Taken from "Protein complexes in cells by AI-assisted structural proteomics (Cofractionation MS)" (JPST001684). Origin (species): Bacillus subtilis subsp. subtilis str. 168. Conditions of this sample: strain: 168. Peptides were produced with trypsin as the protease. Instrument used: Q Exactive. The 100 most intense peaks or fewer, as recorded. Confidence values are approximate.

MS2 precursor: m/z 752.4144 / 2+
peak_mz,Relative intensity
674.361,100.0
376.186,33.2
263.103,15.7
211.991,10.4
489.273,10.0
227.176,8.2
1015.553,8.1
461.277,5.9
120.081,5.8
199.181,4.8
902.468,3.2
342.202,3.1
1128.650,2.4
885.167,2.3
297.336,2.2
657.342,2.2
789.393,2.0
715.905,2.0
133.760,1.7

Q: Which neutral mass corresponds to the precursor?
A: 1502.814 Da, calculated as (m/z − 1.00728) × 2.

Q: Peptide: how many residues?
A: 13 residues long.

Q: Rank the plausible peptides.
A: FDLIILDPPSFAR (confident, 99%)

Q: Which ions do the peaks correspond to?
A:
m/z 120.081: imm. F
m/z 199.181: int LI-CO
m/z 227.176: int LI
m/z 263.103: b2
m/z 342.202: int DLI
m/z 376.186: b3
m/z 461.277: a4
m/z 489.273: b4
m/z 657.342: y6-NH3
m/z 674.361: y6
m/z 789.393: y7
m/z 902.468: y8
m/z 1015.553: y9
m/z 1128.650: y10

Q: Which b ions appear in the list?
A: b2, b3 and b4.